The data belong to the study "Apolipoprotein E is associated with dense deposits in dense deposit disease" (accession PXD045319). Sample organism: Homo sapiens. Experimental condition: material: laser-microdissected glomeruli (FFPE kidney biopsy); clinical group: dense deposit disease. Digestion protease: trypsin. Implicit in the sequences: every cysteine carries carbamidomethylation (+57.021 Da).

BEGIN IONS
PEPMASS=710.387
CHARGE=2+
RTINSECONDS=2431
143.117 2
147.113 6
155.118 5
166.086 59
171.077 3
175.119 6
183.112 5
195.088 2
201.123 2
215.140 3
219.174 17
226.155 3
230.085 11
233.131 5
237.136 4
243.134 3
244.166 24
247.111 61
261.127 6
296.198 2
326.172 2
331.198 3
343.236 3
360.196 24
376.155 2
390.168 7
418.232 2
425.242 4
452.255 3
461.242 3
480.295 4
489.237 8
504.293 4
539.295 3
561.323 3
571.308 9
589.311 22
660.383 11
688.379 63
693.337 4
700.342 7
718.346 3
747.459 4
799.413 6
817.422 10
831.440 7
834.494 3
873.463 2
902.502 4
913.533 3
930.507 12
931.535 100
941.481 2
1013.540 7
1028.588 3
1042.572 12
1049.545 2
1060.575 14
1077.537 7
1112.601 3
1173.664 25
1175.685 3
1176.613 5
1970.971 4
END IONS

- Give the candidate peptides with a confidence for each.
  VM[Oxidation]IEPSGPIHVPK 99%

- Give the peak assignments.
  [(147.113, "y1"), (244.166, "y2"), (343.236, "y3"), (480.295, "y4"), (747.459, "y7"), (834.494, "y8"), (931.535, "y9"), (1060.575, "y10"), (1173.664, "y11"), (247.111, "b2"), (360.196, "b3"), (489.237, "b4"), (1077.537, "b10"), (1176.613, "b11"), (226.155, "y2-H2O"), (913.533, "y9-H2O"), (1042.572, "y10-H2O"), (183.112, "b2-CH4SO"), (296.198, "b3-CH4SO"), (425.242, "b4-CH4SO"), (1013.540, "b10-CH4SO"), (461.242, "a4"), (1049.545, "a10"), (215.140, "internal IE-CO"), (233.131, "internal M[Oxidation]I-CO"), (237.136, "internal HV"), (243.134, "internal IE"), (261.127, "internal M[Oxidation]I"), (390.168, "internal M[Oxidation]IE"), (589.311, "internal PSGPIH")]

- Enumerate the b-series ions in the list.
  b2, b3, b4, b10 and b11.

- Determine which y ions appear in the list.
  y1, y2, y3, y4, y7, y8, y9, y10 and y11.

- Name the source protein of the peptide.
  Nephronectin (NPNT, Q6UXI9), residues 259 to 271.